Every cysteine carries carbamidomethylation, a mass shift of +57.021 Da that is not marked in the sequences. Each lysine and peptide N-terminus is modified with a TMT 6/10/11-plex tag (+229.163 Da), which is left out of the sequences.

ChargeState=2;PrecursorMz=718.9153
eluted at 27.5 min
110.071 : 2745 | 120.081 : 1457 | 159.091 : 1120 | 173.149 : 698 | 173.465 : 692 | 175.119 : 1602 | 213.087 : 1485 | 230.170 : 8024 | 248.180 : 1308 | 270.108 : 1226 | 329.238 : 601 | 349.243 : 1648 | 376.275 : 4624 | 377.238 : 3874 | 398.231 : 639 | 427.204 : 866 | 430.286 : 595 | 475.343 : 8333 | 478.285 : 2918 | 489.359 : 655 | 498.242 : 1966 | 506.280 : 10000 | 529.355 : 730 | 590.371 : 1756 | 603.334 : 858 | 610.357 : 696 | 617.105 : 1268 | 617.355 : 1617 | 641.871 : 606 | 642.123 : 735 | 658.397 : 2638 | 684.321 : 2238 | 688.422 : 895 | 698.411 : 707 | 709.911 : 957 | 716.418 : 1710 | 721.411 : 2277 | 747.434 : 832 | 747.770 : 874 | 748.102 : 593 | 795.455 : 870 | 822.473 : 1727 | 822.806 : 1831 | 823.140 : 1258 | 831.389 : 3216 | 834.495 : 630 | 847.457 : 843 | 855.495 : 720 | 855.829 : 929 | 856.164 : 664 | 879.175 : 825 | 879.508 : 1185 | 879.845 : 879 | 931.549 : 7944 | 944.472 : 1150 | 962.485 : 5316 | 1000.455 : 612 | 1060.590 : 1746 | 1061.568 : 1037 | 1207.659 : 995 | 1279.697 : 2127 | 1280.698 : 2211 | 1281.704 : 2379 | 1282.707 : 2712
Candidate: FEPIMDVK
Assignment confidence: firm
Formula: C61[13C]8H111N11[15N]2O17S
Calculated monoisotopic mass: 1435.8151 Da
Cleavages seen: 7 of 7
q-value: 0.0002
Source protein: Large ribosomal subunit protein mL38 (CTHT_0028920, G0S7V2)
Species: Chaetomium thermophilum
Neutral mass: 1435.816 Da
Order not shown by the fragments: none
Ions assigned:
mz,ion
120.081,imm(F)
230.170,intact tag
349.243,a1
376.275,y1
377.238,b1
475.343,y2
478.285,a2
506.280,b2
590.371,y3
603.334,b3
688.422,a4
698.411,b4-H2O
709.911,precursor-H2O++
716.418,b4
721.411,y4
834.495,y5
847.457,b5
931.549,y6
944.472,b6-H2O
962.485,b6
1060.590,y7

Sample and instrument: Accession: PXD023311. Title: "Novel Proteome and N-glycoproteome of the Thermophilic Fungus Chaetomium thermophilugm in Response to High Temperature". The sample was obtained from Thermochaetoides thermophila. Recorded for this sample: strain: CGMCC 3.17990; material: mycelium; medium: CCM medium; time: 3 days growth; temperature: 30, 50 and 55 °C mixed in one TMT set; fraction: 3. Peptides were produced with trypsin as the protease. Spectra were recorded on Q Exactive Plus using HCD fragmentation.